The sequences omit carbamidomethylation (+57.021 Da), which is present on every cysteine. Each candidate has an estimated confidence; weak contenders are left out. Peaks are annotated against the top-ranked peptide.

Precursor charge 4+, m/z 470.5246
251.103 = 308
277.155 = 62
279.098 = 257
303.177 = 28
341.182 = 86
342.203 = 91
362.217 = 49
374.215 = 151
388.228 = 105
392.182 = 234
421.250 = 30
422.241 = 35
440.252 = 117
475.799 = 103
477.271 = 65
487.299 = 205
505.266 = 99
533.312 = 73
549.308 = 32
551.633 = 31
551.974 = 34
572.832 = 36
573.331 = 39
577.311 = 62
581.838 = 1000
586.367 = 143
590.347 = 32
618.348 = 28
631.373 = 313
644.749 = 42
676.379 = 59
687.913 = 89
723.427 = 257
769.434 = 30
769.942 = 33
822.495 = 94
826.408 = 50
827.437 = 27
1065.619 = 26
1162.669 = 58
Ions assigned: 303.177 is y(3) +AGR, 374.215 is y(4) +A, 487.299 is y(5) +I, 586.367 is y(6) +V, 723.427 is y(7) +H, 362.217 is y(7)(2+), 822.495 is y(8) +V, 475.799 is y(9)(2+) +K, 1065.619 is y(10) +D, 533.312 is y(10)(2+), 1162.669 is y(11) +P, 581.838 is y(11)(2+), 388.228 is y(11)(3+), 631.373 is y(12)(2+) +V, 421.250 is y(12)(3+), 687.913 is y(13)(2+) +I, 342.203 is b(3) +LLD, 505.266 is b(4) +Y, 618.348 is b(5) +I, 572.832 is y(11)-18(2+), 573.331 is y(11)-17(2+), 477.271 is a(4), 251.103 is int(DY-28), 277.155 is int(YI), 279.098 is int(DY), 341.182 is int(PDK), 392.182 is int(LDY), 440.252 is int(VPDK), 577.311 is int(PDKVH), 676.379 is int(PDKVHV)
Best candidate: LLDYIVPDKVHVIAAGR, probability 99%
Molecular formula: C87H143N23O23
Calculated monoisotopic mass: 1878.0727 Da
Precursor mass error: -1.8 ppm
Cleavages seen: 12 of 16
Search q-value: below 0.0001
Protein: FeS assembly ATPase SufC (sufC, Q1DD59)
Protein positions: 209-225
Species: Myxococcus xanthus
Measured neutral mass: 1878.069 Da

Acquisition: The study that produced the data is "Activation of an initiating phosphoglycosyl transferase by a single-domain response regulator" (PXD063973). Sample source (organism): Myxococcus xanthus DK 1622. Experimental condition: strain: DK1622 background; material: cells. The digestion used trypsin. Tandem mass spectra were obtained on Orbitrap Exploris 480 by means of HCD fragmentation.